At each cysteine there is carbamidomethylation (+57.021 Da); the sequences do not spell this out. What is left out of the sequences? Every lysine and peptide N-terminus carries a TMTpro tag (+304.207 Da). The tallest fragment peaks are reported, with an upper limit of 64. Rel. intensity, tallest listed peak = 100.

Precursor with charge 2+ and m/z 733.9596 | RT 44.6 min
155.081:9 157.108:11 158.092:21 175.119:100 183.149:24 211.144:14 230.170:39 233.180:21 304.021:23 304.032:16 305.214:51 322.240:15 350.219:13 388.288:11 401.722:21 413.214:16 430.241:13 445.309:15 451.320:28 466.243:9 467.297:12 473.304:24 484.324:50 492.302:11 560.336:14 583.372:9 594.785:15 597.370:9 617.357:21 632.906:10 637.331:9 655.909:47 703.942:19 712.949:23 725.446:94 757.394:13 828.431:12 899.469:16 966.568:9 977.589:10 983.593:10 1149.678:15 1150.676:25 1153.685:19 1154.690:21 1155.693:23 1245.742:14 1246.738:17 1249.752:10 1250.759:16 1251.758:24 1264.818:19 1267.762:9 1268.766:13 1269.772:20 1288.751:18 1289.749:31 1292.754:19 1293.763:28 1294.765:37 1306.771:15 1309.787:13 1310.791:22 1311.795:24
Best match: PASGPIRPIVR
Confidence: very high
Modifications: only the fixed ones
Error: -0.5 ppm
Intensity explained: 34%
Backbone bonds with an ion: 6 of 10
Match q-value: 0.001
Fragment annotation:
mz,ion
157.108,y1-18
158.092,y1-17
175.119,y1
305.214,whole tag
445.309,a2
467.297,y4-17
473.304,b2
484.324,y4
492.302,b7^2+
560.336,b3
597.370,b9^2+
617.357,b4
725.446,parent-17^2+
966.568,b7-17
977.589,y9-17
983.593,b7

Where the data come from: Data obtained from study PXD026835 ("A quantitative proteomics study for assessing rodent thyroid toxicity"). The material is from Rattus norvegicus. Sample details: strain: Wistar (RjHan:WI), male; material: liver; fraction: 2. Digest: trypsin. MS/MS on Q Exactive HF, fragmentation by HCD.